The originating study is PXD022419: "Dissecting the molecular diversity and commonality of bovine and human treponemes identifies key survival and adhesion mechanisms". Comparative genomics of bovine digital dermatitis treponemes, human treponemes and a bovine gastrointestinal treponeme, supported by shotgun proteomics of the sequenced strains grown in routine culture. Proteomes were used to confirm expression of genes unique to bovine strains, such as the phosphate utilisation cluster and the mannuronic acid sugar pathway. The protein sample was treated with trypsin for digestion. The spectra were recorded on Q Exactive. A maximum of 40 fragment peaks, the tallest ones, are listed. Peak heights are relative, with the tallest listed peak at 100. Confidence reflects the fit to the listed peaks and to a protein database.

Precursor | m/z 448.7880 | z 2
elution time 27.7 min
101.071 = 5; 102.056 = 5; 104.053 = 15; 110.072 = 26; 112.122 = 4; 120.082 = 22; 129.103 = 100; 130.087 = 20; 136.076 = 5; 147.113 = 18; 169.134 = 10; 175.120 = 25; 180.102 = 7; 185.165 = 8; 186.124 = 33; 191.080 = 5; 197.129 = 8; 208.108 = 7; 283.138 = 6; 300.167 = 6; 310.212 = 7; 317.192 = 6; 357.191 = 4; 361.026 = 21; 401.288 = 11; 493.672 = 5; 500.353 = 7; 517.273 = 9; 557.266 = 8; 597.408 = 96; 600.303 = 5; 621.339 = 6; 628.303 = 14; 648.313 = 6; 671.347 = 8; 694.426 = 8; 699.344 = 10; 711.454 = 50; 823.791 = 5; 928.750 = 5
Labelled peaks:
175.12: y1
401.29: y3
500.35: y4
597.41: y5
711.45: y6
186.12: b2
300.17: b3
694.43: y6-17
283.14: b3-17
310.21: internal PVL
Putative peptide: GKNPVLIR
Reliability: high, 99%
Not ruled out: nothing close
Elemental formula: C40H73N13O10 | Monoisotopic mass: 895.5603 Da | Matched intensity: 40% | Bonds covered: 5 of 7 | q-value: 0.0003 | Source protein: prolyl oligopeptidase (TPE_0822, S5ZYW0) | Protein positions: 643-650 | Order not fixed by the main ion series: G1-K2
Probably mixed in: RAEAEAAMAEAAR (3+), giving y3 317.19, b3 357.19, y5 517.27, b5 557.27, b6 628.30, y6 648.31, b7 699.34